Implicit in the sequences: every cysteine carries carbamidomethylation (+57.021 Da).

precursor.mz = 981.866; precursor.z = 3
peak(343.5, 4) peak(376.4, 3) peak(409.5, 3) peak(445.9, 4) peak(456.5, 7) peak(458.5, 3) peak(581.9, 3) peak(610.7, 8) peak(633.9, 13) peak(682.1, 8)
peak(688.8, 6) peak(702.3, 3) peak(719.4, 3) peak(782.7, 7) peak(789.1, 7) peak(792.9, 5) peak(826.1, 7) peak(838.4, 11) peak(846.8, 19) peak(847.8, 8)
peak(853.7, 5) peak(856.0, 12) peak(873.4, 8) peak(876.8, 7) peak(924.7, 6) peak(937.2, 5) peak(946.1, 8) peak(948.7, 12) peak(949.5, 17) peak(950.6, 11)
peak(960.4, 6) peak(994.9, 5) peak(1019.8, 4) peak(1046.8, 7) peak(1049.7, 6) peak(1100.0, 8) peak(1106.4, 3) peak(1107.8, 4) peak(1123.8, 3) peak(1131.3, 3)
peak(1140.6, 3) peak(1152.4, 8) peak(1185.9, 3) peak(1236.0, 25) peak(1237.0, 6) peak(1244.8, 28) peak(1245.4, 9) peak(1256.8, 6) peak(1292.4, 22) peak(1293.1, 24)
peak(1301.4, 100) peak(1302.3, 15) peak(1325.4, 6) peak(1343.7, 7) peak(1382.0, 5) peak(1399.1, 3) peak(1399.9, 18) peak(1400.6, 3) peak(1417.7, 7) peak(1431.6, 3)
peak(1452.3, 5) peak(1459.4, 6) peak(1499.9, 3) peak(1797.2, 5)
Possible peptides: {"AVDQSVLLM(ox)RPEAELSAATVYNLLPVK": 0.35}
Peaks accounted for: 456.5 = y4 | 846.8 = y7 | 949.5 = b18^2 | 1049.7 = b20^2 | 1131.3 = b21^2 | 1244.8 = b23^2 | 1301.4 = b24^2 | 1499.9 = y14-H2O | 1256.8 = y23-H2O^2 | 1292.4 = b24-H2O^2 | 1236.0 = b23-H2O^2 or b23-NH3^2 | 847.8 = y7+i

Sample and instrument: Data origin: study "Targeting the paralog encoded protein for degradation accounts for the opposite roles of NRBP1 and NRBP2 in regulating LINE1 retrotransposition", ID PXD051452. The biological source of the sample is Homo sapiens. Sample conditions: strain: MCF-7; material: cells; extract: immunoprecipitate, in-gel trypsin digest. Protein digestion was performed with trypsin. Fragment tolerance: 0.5 m/z.